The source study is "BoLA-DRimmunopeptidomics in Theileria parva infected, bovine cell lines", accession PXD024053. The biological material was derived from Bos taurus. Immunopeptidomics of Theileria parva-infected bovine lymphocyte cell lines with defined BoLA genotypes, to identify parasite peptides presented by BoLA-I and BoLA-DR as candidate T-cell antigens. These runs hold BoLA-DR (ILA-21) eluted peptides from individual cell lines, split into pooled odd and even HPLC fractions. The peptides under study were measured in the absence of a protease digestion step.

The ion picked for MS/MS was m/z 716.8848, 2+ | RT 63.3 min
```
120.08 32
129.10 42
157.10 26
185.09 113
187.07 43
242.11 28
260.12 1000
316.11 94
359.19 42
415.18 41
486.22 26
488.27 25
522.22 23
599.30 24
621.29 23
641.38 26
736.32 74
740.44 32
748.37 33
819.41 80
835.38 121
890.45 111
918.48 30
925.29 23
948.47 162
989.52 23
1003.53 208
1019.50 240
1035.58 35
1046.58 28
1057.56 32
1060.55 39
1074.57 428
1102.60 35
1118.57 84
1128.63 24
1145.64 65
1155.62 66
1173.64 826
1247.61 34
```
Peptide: GTFQKWAALAVPSG, probability 0.90
Chemical formula: C67H101N17O18
Theoretical neutral mass: 1431.7510 Da
Error: +2.8 ppm
Cleavages seen: 6 of 13
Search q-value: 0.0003
Residues whose order the peaks leave open: G1-W6, P12-G14
Interpreted peaks: y_3+ (260.12), y_4+ (359.19), b_6+ (748.37), b_7+ (819.41), b_8+ (890.45), b_9+ (1003.53), b_10+ (1074.57), b_11+ (1173.64), y_3-H2O+ (242.11), b_11-H2O+ (1155.62), a_10+ (1046.58), a_11+ (1145.64), internal-PS-CO (157.10), internal-PS (185.09), immonium F (120.08)
Likely also present: ADEVALVDVMEDK, charge 2, m/z 717.35; its peaks: b_2+ (187.07), b_3+ (316.11), b_4+ (415.18), b_5+ (486.22), y_4+ (522.22), b_6+ (599.30), y_5+ (621.29), y_6+ (736.32), y_7+ (835.38), y_8+ (948.47), y_9+ (1019.50), y_10+ (1118.57), y_11+ (1247.61)